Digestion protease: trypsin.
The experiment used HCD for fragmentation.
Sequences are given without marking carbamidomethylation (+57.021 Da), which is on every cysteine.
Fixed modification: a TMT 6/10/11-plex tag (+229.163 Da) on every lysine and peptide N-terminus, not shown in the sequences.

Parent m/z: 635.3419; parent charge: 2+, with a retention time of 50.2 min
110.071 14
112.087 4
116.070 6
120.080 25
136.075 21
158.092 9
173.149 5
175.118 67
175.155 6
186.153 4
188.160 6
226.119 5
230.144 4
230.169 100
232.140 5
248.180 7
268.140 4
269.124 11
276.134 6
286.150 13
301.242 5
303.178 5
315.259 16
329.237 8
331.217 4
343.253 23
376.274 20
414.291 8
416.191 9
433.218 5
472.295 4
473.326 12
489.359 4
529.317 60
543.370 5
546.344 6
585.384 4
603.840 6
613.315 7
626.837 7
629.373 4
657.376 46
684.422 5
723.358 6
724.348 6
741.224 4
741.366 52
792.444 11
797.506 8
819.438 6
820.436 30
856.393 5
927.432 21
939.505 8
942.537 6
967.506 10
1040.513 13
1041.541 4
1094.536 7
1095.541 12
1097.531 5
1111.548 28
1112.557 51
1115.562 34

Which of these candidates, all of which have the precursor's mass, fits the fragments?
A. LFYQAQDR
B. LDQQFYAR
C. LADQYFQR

Candidate C. Ion types: b and y; matched: 3 for A, 3 for B and 11 for C.

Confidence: 99%
Peak assignments: imm. R-NH3 112.087, imm. F 120.080, imm. Y 136.075, y1-NH3 158.092, y1 175.118, whole tag 230.169, internal-FQ 276.134, y2-NH3 286.150, y2 303.178, a1 315.259, b1 343.253, b2 414.291, y3-NH3 433.218, b3 529.317, b4 657.376, y5 741.366, a5 792.444, b5 820.436, y6 856.393, y7 927.432, a6 939.505, b6 967.506